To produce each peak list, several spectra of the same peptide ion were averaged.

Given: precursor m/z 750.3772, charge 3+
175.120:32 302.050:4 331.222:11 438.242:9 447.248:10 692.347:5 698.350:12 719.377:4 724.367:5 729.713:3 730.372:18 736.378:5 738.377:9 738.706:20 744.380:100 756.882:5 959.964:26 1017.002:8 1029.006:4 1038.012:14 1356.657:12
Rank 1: SYREQITYVTDRPGHDRR
Match confidence: 60%
Peak assignments: 175.120 y1; 331.222 y2; 438.242 y7-H2O++; 447.248 y7++; 719.377 y6-H2O; 744.380 prec-H2O+++; 756.882 b12++; 959.964 b16++; 1029.006 b17-H2O++; 1038.012 b17++; 1356.657 b11

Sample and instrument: Organism of origin: Escherichia coli. Fragmentation mode: HCD.